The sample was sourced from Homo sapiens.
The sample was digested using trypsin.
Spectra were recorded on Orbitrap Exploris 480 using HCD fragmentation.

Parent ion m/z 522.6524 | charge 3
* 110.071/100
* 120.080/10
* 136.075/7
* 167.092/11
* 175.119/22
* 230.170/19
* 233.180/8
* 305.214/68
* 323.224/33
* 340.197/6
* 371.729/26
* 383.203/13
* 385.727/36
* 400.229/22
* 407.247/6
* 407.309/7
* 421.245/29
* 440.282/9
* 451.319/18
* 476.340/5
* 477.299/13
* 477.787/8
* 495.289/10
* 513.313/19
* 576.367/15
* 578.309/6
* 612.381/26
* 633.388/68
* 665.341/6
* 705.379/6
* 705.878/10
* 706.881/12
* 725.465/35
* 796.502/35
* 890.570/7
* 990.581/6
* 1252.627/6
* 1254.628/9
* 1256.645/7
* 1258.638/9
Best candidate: (+304.21)-TAVGHALVLPAGR (0.99)
Molecular formula: C64[13C]7H121N19[15N]2O18 | Monoisotopic mass: 1564.9374 Da | Precursor error: -1.3 ppm | Explained intensity: 67% | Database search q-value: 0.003 | Protein match: Collagen alpha-3(VI) chain (COL6A3, P12111) | Protein positions: 2560-2572 | Taxon: Homo sapiens | Measured neutral mass: 1564.935 Da | Specificity: one end was not made by the enzyme | Order not fixed by the main ion series: T1-A2, P10-G12
Explained peaks:
* 110.071/100 imm. H
* 120.080/10 ?
* 136.075/7 ?
* 167.092/11 ?
* 175.119/22 y1
* 230.170/19 ?
* 233.180/8 ?
* 305.214/68 tag ion
* 323.224/33 ?
* 340.197/6 ?
* 371.729/26 ?
* 383.203/13 y4-NH3
* 385.727/36 b5^2+
* 400.229/22 y4
* 407.247/6 ?
* 407.309/7 ?
* 421.245/29 b6^2+
* 440.282/9 ?
* 451.319/18 ?
* 476.340/5 ?
* 477.299/13 b2
* 477.787/8 b7^2+
* 495.289/10 ?
* 513.313/19 y5
* 576.367/15 b3
* 578.309/6 ?
* 612.381/26 y6
* 633.388/68 b4
* 665.341/6 ?
* 705.379/6 ?
* 705.878/10 ?
* 706.881/12 ?
* 725.465/35 y7
* 796.502/35 y8
* 890.570/7 ?
* 990.581/6 y10
* 1252.627/6 ?
* 1254.628/9 ?
* 1256.645/7 ?
* 1258.638/9 ?